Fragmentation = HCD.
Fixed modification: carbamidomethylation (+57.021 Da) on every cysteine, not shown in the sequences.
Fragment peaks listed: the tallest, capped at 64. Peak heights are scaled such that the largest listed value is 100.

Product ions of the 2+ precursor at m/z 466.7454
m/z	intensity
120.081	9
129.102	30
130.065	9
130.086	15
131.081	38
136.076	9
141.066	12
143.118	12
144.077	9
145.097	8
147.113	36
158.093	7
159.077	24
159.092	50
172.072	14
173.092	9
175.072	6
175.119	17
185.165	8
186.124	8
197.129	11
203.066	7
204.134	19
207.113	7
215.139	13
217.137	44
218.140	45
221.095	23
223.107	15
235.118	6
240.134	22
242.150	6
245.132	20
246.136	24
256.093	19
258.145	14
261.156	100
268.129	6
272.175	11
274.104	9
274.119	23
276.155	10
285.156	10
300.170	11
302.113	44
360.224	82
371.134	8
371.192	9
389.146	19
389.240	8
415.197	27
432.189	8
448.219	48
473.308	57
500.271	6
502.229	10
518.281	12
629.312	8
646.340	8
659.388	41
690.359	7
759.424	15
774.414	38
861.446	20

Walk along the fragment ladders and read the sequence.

The precursor at m/z 466.7454, charge 2+, has a neutral mass of 931.476 Da.

Reading the y ions from the C-terminus, with water plus a proton (19.018) as the start:
y1 147.113: +128.095 = K
y2 204.134: +57.021 = G
y3 261.156: +57.022 = G
y4 360.224: +99.068 = V
y5 473.308: +113.084 = L/I
y6 659.388: +186.080 = W
y7 774.414: +115.026 = D
y8 861.446: +87.032 = S
Intact peptide (MH+) less the final y ion: 71.04 = A

From a start of one proton (1.007), the b ions read from the N-terminal end:
b2 159.077: +158.070 = maybe A + S, or G + T; order not shown
b3 274.104: +115.027 = D

Matched peptide: ASDWLVGGK. Calculated mass: 931.476 Da. Telling L from I takes more than these masses.

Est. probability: 99%
Explained peaks: 129.10 y1-H2O, 130.09 y1-NH3, 131.08 a2, 141.07 b2-H2O, 147.11 y1, 159.08 b2, 159.09 imm W, 175.07 int(SD-CO), 186.12 y2-H2O, 203.07 int(SD), 204.13 y2, 256.09 b3-H2O, 261.16 y3, 272.18 int(WL-CO), 274.10 b3, 274.12 int(DW-CO), 300.17 int(WL), 302.11 int(DW), 360.22 y4, 371.13 int(SDW-H2O), 389.15 int(SDW), 415.20 int(DWL), 473.31 y5, 502.23 int(SDWL), 659.39 y6, 774.41 y7, 861.45 y8